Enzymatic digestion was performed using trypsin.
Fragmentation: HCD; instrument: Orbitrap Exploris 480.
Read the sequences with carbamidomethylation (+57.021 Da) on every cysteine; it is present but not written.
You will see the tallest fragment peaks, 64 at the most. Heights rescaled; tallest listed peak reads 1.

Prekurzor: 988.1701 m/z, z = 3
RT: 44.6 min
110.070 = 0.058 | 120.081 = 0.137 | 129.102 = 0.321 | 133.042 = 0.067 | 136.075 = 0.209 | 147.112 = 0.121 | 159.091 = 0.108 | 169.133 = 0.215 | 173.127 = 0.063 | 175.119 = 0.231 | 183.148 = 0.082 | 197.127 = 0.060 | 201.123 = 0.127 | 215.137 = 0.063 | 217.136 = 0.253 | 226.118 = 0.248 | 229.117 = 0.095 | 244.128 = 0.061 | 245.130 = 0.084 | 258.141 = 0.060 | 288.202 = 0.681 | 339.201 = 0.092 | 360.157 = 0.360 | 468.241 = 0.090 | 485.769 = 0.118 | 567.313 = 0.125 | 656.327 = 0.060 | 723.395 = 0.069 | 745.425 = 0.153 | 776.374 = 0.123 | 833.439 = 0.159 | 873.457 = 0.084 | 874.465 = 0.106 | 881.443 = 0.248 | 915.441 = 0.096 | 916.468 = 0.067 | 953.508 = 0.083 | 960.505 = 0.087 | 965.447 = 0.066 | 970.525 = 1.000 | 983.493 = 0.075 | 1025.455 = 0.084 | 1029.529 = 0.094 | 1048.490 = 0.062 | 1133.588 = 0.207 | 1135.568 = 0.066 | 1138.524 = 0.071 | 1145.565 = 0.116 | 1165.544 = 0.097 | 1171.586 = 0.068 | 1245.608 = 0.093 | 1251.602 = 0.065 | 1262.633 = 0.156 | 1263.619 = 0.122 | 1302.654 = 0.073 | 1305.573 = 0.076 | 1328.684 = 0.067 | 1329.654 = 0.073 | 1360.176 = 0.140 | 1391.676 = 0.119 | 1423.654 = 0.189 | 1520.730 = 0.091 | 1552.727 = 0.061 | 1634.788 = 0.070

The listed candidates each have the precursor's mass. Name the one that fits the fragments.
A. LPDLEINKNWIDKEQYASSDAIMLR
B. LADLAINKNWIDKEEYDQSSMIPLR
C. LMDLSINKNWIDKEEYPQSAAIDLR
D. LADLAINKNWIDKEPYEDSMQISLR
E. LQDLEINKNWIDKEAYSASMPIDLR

C, LMDLSINKNWIDKEEYPQSAAIDLR.

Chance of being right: 0.99
Fragment assignments:
- 175.119: y1+
- 288.202: y2+
- 745.425: y7+
- 970.525: y9+
- 485.769: y9++
- 1133.588: y10+
- 1262.633: y11+
- 1391.676: y12+
- 1634.788: y14+
- 1145.565: y19++
- 245.130: b2+
- 360.157: b3+
- 1029.529: b9+
- 1328.684: b11+
- 915.441: b15++
- 953.508: y9-NH3+
- 1245.608: y11-NH3+
- 656.327: b11-NH3++
- 1329.654: b23-NH3++
- 217.136: a2+
- 173.127: int. LS-CO
- 201.123: int. LS
- 226.118: int. PQ
- 229.117: int. DL
- 244.128: int. DK
- 258.141: int. KE
- 136.075: imm Y
- 159.091: imm W